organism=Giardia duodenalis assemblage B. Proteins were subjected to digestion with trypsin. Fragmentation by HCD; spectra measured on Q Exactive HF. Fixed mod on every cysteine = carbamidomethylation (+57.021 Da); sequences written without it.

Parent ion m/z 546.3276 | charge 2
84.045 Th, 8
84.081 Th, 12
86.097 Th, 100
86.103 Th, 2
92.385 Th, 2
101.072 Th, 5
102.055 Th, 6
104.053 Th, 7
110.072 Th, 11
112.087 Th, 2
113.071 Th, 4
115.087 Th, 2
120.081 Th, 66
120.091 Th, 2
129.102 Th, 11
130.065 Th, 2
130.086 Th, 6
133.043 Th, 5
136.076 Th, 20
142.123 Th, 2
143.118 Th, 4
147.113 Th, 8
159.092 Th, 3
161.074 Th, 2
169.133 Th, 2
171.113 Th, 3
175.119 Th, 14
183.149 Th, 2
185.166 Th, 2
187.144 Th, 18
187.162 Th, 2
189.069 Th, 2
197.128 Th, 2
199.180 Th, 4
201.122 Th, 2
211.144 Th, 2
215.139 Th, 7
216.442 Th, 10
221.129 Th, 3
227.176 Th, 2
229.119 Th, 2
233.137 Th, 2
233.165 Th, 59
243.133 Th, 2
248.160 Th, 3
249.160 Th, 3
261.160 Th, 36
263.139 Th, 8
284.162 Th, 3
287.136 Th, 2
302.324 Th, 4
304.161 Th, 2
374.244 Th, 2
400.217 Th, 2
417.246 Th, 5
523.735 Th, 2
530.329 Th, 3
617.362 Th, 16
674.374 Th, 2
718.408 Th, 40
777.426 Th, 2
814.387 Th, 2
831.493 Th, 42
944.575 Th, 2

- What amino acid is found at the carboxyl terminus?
  Arginine, written R.

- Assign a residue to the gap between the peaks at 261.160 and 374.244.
  A difference of 113.084 is observed; it matches leucine or isoleucine (L/I), residue mass 113.084.

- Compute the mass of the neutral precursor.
  Neutral mass = 2 × (m/z − 1.00728) = 1090.641 Da.

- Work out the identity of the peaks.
  175.119: y1; 304.161: y2; 417.246: y3; 530.329: y4; 617.362: y5; 718.408: y6; 831.493: y7; 944.575: y8; 261.160: b2; 374.244: b3; 287.136: y2-NH3; 400.217: y3-NH3; 233.165: a2; 187.144: internal-IT-CO; 197.128: internal-IT-H2O; 199.180: internal-LI-CO; 201.122: internal-SL; 215.139: internal-IT; 227.176: internal-LI; 243.133: internal-IE; 84.045: imm E-H2O; 86.097: imm L/I; 102.055: imm E; 112.087: imm R-NH3; 120.081: imm F

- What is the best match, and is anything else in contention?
  #1 FLITSLIER (prob. 99%)

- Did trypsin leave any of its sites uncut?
  It has none.

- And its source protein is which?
  Glucosamine 6-phosphate N-acetyltransferase (QR46_0272, A0A132P042), residues 103 to 111.

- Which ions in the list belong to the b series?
  b2 and b3.